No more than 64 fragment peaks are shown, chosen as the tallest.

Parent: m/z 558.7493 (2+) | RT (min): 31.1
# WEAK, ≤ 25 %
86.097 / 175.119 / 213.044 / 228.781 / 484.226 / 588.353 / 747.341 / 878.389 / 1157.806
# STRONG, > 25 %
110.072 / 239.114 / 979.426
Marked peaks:
y1	175.119
y6	747.341
y7	878.389
y8	979.426
b2	239.114
imm H	110.072
Likeliest peptide: HTMWEEGAR (prob. 99%)
Precursor error: +2.0 ppm
Intensity explained: 72%
Neutral mass: 1115.484 Da

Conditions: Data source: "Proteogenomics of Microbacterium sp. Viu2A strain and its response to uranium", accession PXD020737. Organism(s): Microbacterium sp. Conditions of this sample: strain: Viu2A. The peptides come from proteins digested with trypsin. Instrument = Q Exactive HF.